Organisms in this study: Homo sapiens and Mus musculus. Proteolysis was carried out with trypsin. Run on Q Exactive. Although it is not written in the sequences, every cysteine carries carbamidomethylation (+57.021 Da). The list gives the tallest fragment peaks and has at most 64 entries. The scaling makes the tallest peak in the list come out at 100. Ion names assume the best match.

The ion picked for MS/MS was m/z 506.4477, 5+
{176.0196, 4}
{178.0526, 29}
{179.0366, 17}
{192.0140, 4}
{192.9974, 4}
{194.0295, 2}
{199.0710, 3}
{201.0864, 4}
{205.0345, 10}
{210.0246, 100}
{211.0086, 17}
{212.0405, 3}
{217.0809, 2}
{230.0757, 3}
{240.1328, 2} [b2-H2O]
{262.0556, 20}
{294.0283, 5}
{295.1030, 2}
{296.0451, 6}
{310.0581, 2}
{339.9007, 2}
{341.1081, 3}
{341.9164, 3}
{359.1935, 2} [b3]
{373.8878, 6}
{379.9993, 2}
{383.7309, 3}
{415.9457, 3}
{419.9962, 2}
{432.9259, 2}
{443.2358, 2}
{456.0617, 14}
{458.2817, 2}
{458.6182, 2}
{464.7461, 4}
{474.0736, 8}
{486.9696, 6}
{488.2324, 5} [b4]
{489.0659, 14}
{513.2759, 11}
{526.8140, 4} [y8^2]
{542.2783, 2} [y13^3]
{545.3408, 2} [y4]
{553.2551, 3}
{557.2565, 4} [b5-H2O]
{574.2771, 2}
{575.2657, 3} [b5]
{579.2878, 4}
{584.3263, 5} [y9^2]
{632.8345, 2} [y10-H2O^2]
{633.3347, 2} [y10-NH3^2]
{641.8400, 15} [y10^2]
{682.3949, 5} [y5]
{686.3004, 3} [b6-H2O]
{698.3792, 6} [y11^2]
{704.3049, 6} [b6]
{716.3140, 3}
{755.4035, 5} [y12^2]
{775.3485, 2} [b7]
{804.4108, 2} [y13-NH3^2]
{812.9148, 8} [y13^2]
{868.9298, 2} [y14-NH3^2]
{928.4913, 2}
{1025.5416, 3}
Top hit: KETESEAEDNLDDLEKHLREK
Reliability: very high, 99%
Could also be: none in contention
Mods: none | Monoisotopic mass: 2527.2038 Da | Error: -0.7 ppm | Intensity explained: 20% | Protein match: Serine/arginine repetitive matrix protein 1 (SRRM1, Q8IYB3) | Protein positions: 870-890 | Protein's organism: Homo sapiens